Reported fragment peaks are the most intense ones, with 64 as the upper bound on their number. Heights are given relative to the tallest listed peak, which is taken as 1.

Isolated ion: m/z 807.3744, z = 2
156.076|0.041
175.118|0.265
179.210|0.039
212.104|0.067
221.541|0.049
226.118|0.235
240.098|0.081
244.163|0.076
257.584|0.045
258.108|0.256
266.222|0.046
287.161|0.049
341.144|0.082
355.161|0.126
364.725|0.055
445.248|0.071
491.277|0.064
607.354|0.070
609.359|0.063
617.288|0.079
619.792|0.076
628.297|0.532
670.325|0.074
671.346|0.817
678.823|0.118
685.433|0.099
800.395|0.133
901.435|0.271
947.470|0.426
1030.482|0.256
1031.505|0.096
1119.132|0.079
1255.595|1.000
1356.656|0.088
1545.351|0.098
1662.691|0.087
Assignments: 175.118 is y1 +R, 445.248 is y4 +AAQ, 671.346 is y6 +PE, 800.395 is y7 +E, 901.435 is y8 +T, 1030.482 is y9 +E, 1255.595 is y11 +PQ, 628.297 is y11^2, 1356.656 is y12 +T, 678.823 is y12^2, 258.108 is b2 +EQ, 619.792 is y11-17^2, 240.098 is b2-18, 341.144 is b3-18, 226.118 is int. PQ, 355.161 is int. PQE
Plausible peptides:
1. EQTPQETEPEAAQR (near certain, 99%)
Modified residues: none
Calculated mass: 1612.7329 Da
Cleavages seen: 8 of 13
Taxon: Homo sapiens
Measured neutral mass: 1612.734 Da

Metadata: Taxon: Homo sapiens. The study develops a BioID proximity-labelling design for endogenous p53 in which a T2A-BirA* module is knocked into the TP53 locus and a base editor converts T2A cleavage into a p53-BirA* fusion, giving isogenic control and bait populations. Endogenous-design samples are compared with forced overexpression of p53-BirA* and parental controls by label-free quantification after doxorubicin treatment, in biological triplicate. Proteins were proteolysed with trypsin. Acquired on Q Exactive. Note that fragments of known charge are reported as if singly charged.